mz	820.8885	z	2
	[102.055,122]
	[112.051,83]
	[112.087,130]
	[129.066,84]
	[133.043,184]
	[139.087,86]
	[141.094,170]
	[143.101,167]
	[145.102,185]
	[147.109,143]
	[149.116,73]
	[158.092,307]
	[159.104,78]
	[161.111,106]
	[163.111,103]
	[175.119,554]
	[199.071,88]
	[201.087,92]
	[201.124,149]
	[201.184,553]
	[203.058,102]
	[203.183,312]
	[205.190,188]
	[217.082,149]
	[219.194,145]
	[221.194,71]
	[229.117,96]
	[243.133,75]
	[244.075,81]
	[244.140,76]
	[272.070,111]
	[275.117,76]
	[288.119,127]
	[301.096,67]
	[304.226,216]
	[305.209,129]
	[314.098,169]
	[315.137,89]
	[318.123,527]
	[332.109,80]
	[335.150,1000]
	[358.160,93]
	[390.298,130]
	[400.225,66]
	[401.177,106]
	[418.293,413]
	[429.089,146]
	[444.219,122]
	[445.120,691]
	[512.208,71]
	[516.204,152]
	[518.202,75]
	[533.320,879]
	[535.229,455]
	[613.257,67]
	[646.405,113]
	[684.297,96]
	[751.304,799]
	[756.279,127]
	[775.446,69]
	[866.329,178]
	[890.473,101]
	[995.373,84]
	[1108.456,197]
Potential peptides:
- [+304.2054]-LDIEDSEAEC[+57.0215]R: 0.99
Mass error: -2.5 ppm
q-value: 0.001
Peak identities: 175.119 = y1 | 335.150 = y2 | 535.229 = y4 | 751.304 = y6 | 866.329 = y7 | 995.373 = y8 | 1108.456 = y9 | 418.293 = b1 | 533.320 = b2 | 646.405 = b3 | 775.446 = b4 | 890.473 = b5 | 158.092 = y1-17 | 318.123 = y2-17 | 518.202 = y4-17 | 390.298 = a1 | 199.071 = SE-18 internal | 201.087 = EA internal | 201.124 = DI-28 internal | 217.082 = SE internal | 229.117 = DI internal | 243.133 = IE internal | 288.119 = SEA internal | 314.098 = EDS-18 internal | 332.109 = EDS internal | 358.160 = DIE internal | 102.055 = imm. E | 112.087 = imm. R-17 | 133.043 = imm. C(cam) | 305.209 = cleaved tag

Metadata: The sample analysed here came from Rattus rattus. Experimental condition: material: INS-1E insulinoma cells; strain: INS-1E. Proteins were proteolysed with trypsin. Acquisition details: instrument LTQ Orbitrap Velos, fragmentation HCD.